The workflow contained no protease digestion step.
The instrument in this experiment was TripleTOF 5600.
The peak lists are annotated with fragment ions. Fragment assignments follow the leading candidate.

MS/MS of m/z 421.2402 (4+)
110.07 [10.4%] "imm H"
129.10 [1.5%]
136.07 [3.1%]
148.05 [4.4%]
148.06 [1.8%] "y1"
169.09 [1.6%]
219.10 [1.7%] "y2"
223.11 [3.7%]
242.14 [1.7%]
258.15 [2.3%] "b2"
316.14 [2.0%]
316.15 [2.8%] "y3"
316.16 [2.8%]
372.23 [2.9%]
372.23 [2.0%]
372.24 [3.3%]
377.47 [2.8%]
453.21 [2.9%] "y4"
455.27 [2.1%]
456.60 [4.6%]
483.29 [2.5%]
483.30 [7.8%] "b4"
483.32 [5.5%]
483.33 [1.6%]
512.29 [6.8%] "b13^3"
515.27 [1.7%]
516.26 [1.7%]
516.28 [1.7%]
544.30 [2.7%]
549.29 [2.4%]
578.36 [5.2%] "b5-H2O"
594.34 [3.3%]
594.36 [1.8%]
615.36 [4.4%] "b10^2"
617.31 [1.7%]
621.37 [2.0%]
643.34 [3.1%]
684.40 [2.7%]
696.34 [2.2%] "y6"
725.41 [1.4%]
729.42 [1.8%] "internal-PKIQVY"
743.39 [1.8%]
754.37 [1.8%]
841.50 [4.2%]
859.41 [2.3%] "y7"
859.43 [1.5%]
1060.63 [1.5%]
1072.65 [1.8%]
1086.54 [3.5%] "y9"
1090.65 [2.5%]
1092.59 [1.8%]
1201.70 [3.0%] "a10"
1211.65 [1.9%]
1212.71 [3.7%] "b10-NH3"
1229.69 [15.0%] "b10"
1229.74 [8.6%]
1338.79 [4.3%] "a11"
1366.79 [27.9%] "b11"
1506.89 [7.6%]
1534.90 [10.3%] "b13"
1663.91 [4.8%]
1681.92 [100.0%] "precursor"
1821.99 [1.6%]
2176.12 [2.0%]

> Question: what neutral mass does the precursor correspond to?
1680.932 Da, the result of (m/z minus 1.00728) times 4.

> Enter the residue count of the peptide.
The peptide is 14 residues long.

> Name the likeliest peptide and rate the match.
RTPKIQVYSRHPAE
How sure: firm

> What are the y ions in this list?
y1, y2, y3, y4, y6, y7 and y9.

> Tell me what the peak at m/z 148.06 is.
m/z 148.06 = y1; the last residue (E), charge 1+.

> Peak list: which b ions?
b2, b4, b10, b11 and b13.

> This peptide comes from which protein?
Beta-2-microglobulin (B2M, P61769), residues 23 to 36.